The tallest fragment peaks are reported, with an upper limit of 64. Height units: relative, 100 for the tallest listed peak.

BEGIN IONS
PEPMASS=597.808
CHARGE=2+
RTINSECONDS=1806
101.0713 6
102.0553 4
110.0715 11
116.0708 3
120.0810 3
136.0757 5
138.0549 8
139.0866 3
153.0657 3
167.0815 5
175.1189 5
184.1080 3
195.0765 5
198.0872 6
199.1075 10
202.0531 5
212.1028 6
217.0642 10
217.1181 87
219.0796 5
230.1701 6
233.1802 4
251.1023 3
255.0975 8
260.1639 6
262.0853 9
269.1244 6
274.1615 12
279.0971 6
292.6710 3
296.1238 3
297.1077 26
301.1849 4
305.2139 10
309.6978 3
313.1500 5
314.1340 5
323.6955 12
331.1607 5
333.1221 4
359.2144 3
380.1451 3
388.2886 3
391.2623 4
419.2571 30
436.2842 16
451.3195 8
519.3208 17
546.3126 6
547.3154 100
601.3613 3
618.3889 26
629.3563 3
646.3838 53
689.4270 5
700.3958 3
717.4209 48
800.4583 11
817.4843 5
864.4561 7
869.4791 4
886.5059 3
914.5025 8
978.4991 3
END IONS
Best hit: (+304.21)-NQVAM(+15.99)NPT
Confidence in the match: very strong, 99%
Not ruled out: -
Elemental formula: C43[13C]7H84N12[15N]2O17S | Backbone bonds with an ion: 6 of 7 | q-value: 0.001 | Neutral mass: 1193.601 Da | Cleavage: one end was not made by the enzyme | Residues whose order the peaks leave open: P7-T8
Peak annotations: 217.1181 -> y2; 331.1607 -> y3; 419.2571 -> b1; 547.3154 -> b2; 646.3838 -> b3; 717.4209 -> b4; 864.4561 -> b5; 978.4991 -> b6; 102.0553 -> y1-H2O; 199.1075 -> y2-H2O; 313.1500 -> y3-H2O; 314.1340 -> y3-NH3; 629.3563 -> b3-NH3; 700.3958 -> b4-NH3; 800.4583 -> b5-CH4SO; 914.5025 -> b6-CH4SO; 391.2623 -> a1; 519.3208 -> a2; 618.3889 -> a3; 689.4270 -> a4; 184.1080 -> internal NP-CO; 212.1028 -> internal NP; 219.0796 -> internal AM(+15.99); 262.0853 -> internal M(+15.99)N; 333.1221 -> internal AM(+15.99)N; 101.0713 -> immonium Q; 305.2139 -> cleaved tag

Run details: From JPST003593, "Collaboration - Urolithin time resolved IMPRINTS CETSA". Organism of origin: Homo sapiens. Time-resolved IMPRINTS-CETSA was used to profile changes in protein thermal stability and abundance in HEK293 cells treated with urolithin. Cells from three biological replicates treated with DMSO or urolithin for 30 min, 2 h, 6 h and 12 h were heated and multiplexed with TMT16 labels, and each multiplex was fractionated before LC-MS. Sample details: strain: HEK293; material: cells; fraction: 2. Proteins were digested with trypsin. Note that the data were acquired on Q Exactive with HCD fragmentation.